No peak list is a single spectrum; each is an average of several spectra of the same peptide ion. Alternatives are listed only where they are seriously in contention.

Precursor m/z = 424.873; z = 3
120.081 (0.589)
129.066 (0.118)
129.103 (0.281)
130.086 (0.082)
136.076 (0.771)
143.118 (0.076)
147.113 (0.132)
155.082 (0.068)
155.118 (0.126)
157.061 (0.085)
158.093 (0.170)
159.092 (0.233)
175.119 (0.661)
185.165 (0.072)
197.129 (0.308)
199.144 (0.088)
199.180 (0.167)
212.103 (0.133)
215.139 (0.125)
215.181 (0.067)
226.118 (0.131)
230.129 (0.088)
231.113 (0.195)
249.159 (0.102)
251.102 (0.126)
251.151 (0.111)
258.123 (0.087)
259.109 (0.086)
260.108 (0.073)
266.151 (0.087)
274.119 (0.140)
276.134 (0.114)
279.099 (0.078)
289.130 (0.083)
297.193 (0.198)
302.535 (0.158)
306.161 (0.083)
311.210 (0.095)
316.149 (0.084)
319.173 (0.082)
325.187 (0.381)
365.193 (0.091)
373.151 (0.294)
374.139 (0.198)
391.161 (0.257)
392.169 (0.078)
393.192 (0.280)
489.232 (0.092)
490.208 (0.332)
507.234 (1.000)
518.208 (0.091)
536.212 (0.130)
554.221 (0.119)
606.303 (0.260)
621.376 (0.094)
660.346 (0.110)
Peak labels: 120.081 = immonium F, 136.076 = immonium Y, 158.093 = y1-NH3, 175.119 = y1, 251.102 = int(DY-CO), 258.123 = b2-H2O, 259.109 = b2-NH3, 276.134 = b2, 279.099 = int(DY), 289.130 = y2-NH3, 306.161 = y2, 373.151 = b3-H2O, 374.139 = b3-NH3, 391.161 = b3, 392.169 = b3 M+1, 393.192 = y3, 489.232 = y4-H2O, 490.208 = y4-NH3, 507.234 = y4, 536.212 = b4-H2O, 554.221 = b4, 606.303 = y5
Matches:
1) QFDYLVNSMR	high
PTMs: none | Calculated monoisotopic mass: 1271.5969 Da | From protein: RNA polymerase sigma factor RpoD (rpoD, P00579) | Position in protein: 265-274 | Protein's organism: Escherichia coli | Order not shown by the fragments: Q1-F2

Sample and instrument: The sample originates from Escherichia coli. Fragmentation = HCD.